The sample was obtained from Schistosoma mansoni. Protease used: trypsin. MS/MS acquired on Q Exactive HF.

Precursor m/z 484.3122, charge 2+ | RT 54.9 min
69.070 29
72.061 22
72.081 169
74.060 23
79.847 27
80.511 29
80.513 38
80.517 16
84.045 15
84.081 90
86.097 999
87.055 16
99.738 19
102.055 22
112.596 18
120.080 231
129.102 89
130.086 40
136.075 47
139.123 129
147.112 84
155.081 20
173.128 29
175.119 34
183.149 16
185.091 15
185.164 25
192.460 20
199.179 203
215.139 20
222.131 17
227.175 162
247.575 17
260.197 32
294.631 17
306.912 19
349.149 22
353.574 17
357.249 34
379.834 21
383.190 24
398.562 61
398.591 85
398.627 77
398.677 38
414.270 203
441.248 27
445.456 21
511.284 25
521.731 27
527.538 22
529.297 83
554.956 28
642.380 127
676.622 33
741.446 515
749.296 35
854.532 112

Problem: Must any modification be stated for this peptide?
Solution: No, nothing to report.

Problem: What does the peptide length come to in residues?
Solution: 9 amino acid residues.

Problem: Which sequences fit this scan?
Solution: {"ILVLDGPLK": "99%"}

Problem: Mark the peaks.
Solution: immonium V at 72.081, immonium K-NH3 at 84.081, immonium L/I at 86.097, y1-H2O at 129.102, y1-NH3 at 130.086, y1 at 147.112, internal GP at 155.081, a2 at 199.179, b2 at 227.175, y2 at 260.197, y3 at 357.249, internal LDGP at 383.190, y4 at 414.270, y5-H2O at 511.284, y5 at 529.297, y6 at 642.380, y7 at 741.446, y8 at 854.532

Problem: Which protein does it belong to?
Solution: Ras-associating domain-containing protein (A0A5K4FAD1), residues 762 to 770.

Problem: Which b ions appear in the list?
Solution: b2.

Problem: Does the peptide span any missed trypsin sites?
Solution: Zero.